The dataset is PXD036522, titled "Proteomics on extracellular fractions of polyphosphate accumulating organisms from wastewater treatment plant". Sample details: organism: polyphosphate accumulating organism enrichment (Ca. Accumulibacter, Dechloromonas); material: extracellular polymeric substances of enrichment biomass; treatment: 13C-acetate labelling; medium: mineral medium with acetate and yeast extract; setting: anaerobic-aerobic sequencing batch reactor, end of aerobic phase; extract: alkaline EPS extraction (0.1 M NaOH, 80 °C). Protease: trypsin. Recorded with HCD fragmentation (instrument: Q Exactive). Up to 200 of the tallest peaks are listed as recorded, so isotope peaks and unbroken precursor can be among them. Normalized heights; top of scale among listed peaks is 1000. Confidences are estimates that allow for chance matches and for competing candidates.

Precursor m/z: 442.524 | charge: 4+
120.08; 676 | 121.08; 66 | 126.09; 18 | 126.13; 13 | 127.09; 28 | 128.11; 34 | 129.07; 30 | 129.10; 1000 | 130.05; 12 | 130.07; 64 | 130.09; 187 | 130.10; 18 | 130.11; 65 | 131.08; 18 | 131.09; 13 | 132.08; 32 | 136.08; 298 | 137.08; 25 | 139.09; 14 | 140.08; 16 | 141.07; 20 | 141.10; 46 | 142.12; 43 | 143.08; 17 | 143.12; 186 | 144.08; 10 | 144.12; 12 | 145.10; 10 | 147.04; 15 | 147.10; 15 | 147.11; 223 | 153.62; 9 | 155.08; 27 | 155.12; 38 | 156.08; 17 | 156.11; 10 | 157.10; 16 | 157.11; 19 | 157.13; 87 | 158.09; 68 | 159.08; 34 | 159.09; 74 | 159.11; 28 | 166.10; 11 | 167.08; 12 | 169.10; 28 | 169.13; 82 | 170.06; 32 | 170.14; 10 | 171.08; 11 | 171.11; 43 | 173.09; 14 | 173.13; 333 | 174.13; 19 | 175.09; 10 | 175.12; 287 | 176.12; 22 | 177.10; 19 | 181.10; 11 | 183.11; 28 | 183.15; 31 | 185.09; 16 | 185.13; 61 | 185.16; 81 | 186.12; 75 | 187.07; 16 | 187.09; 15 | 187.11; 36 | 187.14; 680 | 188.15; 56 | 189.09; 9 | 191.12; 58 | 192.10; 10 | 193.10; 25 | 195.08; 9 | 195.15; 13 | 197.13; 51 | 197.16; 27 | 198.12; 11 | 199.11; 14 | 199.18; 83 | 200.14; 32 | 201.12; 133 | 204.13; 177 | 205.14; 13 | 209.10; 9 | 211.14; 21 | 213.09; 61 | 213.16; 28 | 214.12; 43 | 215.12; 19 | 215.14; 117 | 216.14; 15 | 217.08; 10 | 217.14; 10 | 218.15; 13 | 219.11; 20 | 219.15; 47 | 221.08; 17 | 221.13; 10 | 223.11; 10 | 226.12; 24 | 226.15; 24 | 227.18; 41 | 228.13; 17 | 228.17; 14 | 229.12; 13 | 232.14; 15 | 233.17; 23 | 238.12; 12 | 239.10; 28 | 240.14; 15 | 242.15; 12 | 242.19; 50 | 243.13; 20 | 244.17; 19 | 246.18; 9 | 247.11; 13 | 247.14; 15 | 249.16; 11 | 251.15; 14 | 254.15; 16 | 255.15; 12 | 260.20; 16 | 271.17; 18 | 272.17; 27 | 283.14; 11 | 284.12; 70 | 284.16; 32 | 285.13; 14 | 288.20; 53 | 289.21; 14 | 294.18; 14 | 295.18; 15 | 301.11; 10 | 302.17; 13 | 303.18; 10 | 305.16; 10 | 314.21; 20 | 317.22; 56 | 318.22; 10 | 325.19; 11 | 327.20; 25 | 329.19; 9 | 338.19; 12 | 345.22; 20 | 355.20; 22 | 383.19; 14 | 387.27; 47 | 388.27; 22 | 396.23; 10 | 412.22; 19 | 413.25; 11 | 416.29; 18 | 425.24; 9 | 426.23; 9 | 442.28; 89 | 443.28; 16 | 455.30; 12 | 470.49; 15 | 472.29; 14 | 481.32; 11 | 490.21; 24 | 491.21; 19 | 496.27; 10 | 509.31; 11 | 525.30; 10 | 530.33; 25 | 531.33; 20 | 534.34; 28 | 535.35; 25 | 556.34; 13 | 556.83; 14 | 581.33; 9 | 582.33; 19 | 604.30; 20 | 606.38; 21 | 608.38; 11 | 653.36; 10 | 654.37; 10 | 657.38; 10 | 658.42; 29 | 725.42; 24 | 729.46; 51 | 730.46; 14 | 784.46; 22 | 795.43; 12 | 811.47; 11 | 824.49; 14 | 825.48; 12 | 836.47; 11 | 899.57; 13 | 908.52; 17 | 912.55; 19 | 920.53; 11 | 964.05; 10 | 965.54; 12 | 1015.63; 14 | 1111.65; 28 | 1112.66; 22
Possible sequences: {"TLSIIKPDAVAKNVIGK": "99%"}
Modifications: none
Chemical formula: C80H143N21O23
Monoisotopic mass: 1766.0666 Da
Matched intensity: 37%
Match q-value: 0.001
Neutral mass: 1766.067 Da
Residues whose order the peaks leave open: T1-L2, I4-K6, P7-D8, A9-V10
Assignments: 129.10: y1-H2O; 130.09: y1-NH3; 147.11: y1; 159.11: y3++; 186.12: y2-H2O; 187.11: y2-NH3; 187.14: a2; 188.15: a2 M+1; 197.13: b2-H2O; 204.13: y2; 205.14: y2 M+1; 215.14: b2; 216.14: b2 M+1; 242.15: AVA internal; 284.12: PDA internal; 284.16: b3-H2O; 302.17: b3; 314.21: LSI internal; 317.22: y3; 318.22: y3 M+1; 327.20: NVI internal; 383.19: PDAV internal; 412.22: KPDA internal; 413.25: b12+++; 416.29: y4; 455.30: KNVI internal; 530.33: y5; 556.34: y11++; 582.33: PDAVAK internal; 658.42: y6; 729.46: y7; 730.46: y7 M+1; 899.57: y9; 1111.65: y11; 1112.66: y11 M+1